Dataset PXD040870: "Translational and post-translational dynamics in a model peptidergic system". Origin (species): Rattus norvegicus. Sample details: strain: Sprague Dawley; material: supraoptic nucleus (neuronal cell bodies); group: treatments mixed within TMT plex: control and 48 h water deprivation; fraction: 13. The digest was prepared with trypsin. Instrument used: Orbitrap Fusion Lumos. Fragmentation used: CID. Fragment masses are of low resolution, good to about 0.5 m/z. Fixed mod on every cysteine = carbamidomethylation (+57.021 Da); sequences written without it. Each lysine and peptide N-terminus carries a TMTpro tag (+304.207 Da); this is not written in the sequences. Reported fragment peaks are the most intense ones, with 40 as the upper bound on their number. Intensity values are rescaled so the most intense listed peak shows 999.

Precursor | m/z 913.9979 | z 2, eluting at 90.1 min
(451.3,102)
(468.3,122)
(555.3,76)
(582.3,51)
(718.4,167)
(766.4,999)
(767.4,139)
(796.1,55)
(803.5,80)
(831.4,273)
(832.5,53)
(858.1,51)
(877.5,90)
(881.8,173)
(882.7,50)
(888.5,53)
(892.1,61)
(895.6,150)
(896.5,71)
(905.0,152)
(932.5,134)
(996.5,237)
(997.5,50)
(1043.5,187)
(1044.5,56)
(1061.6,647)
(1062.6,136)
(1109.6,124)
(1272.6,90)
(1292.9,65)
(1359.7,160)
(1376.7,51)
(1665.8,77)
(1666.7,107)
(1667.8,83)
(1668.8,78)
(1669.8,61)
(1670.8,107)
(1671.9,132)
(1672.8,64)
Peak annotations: 451.3 y(1), 468.3 b(1), 555.3 b(2), 582.3 y(2), 718.4 b(3), 766.4 y(4), 767.4 y(4) 13C, 803.5 a(4), 831.4 b(4), 832.5 b(4) 13C, 877.5 y(5)-H2O, 895.6 y(5), 896.5 y(5) 13C, 905.0 precursor-H2O++, 932.5 b(5), 996.5 y(6), 997.5 y(6) 13C, 1043.5 b(6)-H2O, 1044.5 b(6)-H2O 13C, 1061.6 b(6), 1062.6 b(6) 13C, 1109.6 y(7), 1272.6 y(8), 1359.7 y(9), 1376.7 b(9)
Proposed peptide: YSYLTEPSMK, probability 99%
Formula: C71[13C]14H133N13[15N]4O24S
Theoretical neutral mass: 1825.9781 Da
Mass error: +1.7 ppm
From protein: Ankyrin-3 (Ank3, O70511)
Species: Rattus norvegicus
Precursor neutral mass: 1825.981 Da
Residues the ladder does not order: P7-S8